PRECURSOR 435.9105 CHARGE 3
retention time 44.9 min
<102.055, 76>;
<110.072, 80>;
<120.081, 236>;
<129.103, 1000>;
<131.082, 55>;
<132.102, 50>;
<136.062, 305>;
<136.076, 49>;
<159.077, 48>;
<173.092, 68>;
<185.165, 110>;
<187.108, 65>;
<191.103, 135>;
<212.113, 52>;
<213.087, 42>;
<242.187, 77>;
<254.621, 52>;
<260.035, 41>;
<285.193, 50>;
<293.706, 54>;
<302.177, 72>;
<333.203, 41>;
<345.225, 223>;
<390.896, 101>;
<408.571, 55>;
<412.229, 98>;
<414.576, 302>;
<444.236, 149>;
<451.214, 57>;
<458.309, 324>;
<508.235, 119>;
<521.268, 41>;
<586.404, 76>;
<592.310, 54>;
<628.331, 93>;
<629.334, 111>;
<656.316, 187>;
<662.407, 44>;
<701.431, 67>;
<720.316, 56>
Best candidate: RM[+15.9949]FGPDKLVRA (prob. 99%)
PTMs: oxidation on M2
Molecular formula: C57H96N18O15S
Monoisotopic mass: 1304.7023 Da
Error: +5.6 ppm
Cleavages seen: 6 of 10
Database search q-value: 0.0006
Source protein: DNA repair protein XRCC1 (XRCC1, P18887)
Residues: 109-119
Taxon: Homo sapiens
Measured neutral mass: 1304.710 Da
Stretches of unproven order: R1-F3, V9-A11
Peak annotations:
<102.055, 76> (none);
<110.072, 80> (none);
<120.081, 236> (imm F);
<129.103, 1000> (none);
<131.082, 55> (none);
<132.102, 50> (none);
<136.062, 305> (none);
<136.076, 49> (none);
<159.077, 48> (none);
<173.092, 68> (none);
<185.165, 110> (none);
<187.108, 65> (none);
<191.103, 135> (none);
<212.113, 52> (none);
<213.087, 42> (none);
<242.187, 77> (none);
<254.621, 52> (b4++);
<260.035, 41> (none);
<285.193, 50> (y5-NH3++);
<293.706, 54> (y5++);
<302.177, 72> (none);
<333.203, 41> (none);
<345.225, 223> (y3);
<390.896, 101> (none);
<408.571, 55> (none);
<412.229, 98> (none);
<414.576, 302> (parent-CH4SO+++);
<444.236, 149> (b4-CH4SO);
<451.214, 57> (b3);
<458.309, 324> (y4);
<508.235, 119> (b4);
<521.268, 41> (none);
<586.404, 76> (y5);
<592.310, 54> (none);
<628.331, 93> (none);
<629.334, 111> (none);
<656.316, 187> (b6-CH4SO);
<662.407, 44> (none);
<701.431, 67> (y6);
<720.316, 56> (b6)

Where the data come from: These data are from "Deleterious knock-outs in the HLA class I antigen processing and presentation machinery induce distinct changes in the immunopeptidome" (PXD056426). This sample is of Homo sapiens origin. Experimental condition: strain: HAP1; material: cultured cells; extract: HLA class I immunopeptides (W6/32 immunoprecipitation). Undigested sample; no protease applied. Data were collected with HCD fragmentation on Q Exactive HF.